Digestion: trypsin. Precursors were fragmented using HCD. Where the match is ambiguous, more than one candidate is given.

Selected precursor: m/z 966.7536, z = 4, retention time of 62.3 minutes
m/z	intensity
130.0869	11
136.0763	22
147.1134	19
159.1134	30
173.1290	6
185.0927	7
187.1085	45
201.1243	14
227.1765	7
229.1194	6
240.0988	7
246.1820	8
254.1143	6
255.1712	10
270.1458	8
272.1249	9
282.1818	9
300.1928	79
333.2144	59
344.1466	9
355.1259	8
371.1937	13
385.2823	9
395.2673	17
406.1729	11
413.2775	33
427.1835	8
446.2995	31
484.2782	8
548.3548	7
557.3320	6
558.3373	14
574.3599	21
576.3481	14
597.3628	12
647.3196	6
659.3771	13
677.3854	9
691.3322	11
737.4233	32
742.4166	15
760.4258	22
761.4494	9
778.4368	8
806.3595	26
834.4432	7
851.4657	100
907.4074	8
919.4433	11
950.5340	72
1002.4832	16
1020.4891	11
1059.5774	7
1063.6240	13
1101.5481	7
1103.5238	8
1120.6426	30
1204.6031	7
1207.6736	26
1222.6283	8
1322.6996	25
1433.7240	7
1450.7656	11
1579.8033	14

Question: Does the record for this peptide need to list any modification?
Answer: None to report.

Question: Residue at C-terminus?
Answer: Lysine, i.e. K.

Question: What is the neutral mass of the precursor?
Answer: 3862.985 Da, calculated as (m/z − 1.00728) × 4.

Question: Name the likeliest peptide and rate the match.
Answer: SVLLYTTPTTYIDDITVTTSVEQDSGLVNYQISVK, 0.99

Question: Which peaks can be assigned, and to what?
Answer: 130.0869: y1-NH3, 136.0763: Y immonium, 147.1134: y1, 159.1134: a2, 173.1290: TV-CO internal, 187.1085: b2, 201.1243: TV internal, 227.1765: LL internal, 229.1194: ID internal, 246.1820: y2, 282.1818: b3-H2O, 300.1928: b3, 333.2144: y3, 344.1466: IDD internal, 385.2823: a4, 395.2673: b4-H2O, 406.1729: NYQ internal, 413.2775: b4, 446.2995: y4, 557.3320: y5-NH3, 574.3599: y5, 659.3771: b6-H2O, 677.3854: b6, 691.3322: PTTYID internal, 737.4233: y6, 760.4258: b7-H2O, 778.4368: b7, 834.4432: y7-NH3, 851.4657: y7, 950.5340: y8, 1059.5774: b10-H2O, 1063.6240: y9, 1120.6426: y10, 1207.6736: y11, 1322.6996: y12, 1433.7240: y13-NH3, 1450.7656: y13, 1579.8033: y14